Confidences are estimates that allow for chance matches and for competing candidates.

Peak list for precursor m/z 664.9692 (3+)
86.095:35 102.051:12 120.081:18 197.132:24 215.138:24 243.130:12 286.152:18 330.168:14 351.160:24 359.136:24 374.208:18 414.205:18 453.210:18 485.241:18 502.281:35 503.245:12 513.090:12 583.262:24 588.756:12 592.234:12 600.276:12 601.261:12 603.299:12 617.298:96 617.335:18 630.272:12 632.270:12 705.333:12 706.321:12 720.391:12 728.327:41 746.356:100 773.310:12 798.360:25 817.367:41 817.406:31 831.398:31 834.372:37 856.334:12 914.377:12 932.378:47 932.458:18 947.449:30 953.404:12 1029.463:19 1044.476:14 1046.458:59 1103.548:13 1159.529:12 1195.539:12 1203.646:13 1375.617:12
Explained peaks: y3 374.208, y4 502.281, y5 617.298, y6 746.356, y7 817.367, y9 1046.458, y10 1159.529, y12 1375.617, b2 243.130, b4 414.205, b7 705.333, b8 834.372, b9 947.449, y2-NH3 286.152, y4-NH3 485.241, y6-H2O 728.327, b5-H2O 453.210, b6-H2O 600.276, b6-NH3 601.261, b10-NH3 1044.476, a2 215.138, internal SEL 330.168, imm. L/I 86.095, imm. F 120.081
ID: EIGNGFSELNDAEDQAQR [confident, 99%]
Mods: none
Molecular formula: C81H125N25O34
Explained intensity: 59%
Bonds covered: 11 of 17
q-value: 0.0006
Species: Escherichia coli
Measured neutral mass: 1991.886 Da
Order not shown by the fragments: E1-I2, G3-N4, G5-F6, N10-D11, A16-R18

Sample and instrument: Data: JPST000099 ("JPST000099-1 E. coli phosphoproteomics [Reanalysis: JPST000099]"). This sample is of Escherichia coli origin. Recorded for this sample: extract: phosphopeptide enrichment. The protease used was trypsin. Spectra from TripleTOF 5600.